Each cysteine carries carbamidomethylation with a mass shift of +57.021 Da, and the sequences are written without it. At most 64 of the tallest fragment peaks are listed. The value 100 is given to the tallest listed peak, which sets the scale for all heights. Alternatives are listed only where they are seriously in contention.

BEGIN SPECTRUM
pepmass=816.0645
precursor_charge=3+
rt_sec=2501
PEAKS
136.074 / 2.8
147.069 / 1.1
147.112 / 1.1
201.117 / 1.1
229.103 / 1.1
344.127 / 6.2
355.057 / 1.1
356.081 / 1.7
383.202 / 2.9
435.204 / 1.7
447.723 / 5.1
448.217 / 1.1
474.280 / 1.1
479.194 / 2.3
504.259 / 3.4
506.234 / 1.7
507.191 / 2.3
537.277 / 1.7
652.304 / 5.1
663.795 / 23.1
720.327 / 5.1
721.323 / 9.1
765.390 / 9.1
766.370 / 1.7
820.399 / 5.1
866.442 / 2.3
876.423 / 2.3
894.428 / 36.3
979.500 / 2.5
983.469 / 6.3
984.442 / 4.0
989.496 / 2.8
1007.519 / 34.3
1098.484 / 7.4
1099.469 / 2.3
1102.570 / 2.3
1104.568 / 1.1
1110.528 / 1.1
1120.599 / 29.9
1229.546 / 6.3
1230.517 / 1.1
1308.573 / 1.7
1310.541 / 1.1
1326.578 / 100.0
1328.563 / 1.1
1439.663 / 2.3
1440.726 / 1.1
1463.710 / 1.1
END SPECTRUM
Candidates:
1) HNITADIELIPMDYVNTAMER (99%)
Modifications: none; Formula: C105H168N28O35S2; Share of listed intensity explained: 91%; Bond coverage: 13 of 20
Peak assignments: Imm-Y (136.074) | PMD internal (344.127) | b7(2+) (383.202) | y3 (435.204) | b8(2+) (447.723) | b9(2+) (504.259) | y4 (506.234) | PMDY internal (507.191) | b5 (537.277) | b6 (652.304) | y11(2+) (663.795) | y12(2+) (720.327) | y6 (721.323) | b7 (765.390) | y7 (820.399) | b8-H2O (876.423) | b8 (894.428) | y8 (983.469) | b9-H2O (989.496) | b9 (1007.519) | y9 (1098.484) | b10-H2O (1102.570) | b10 (1120.599) | y10 (1229.546) | y11-H2O (1308.573) | y11 (1326.578) | y12 (1439.663) | b13 (1463.710)

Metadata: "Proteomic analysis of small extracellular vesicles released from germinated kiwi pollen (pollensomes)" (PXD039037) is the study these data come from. Origin (species): Actinidia chinensis. Recorded for this sample: material: extracellular vesicles from pollen; treatment: germinated pollen; medium: germination medium (10% sucrose, boric acid, calcium nitrate). Proteins were cut into peptides with trypsin. Spectrometer: TripleTOF 6600.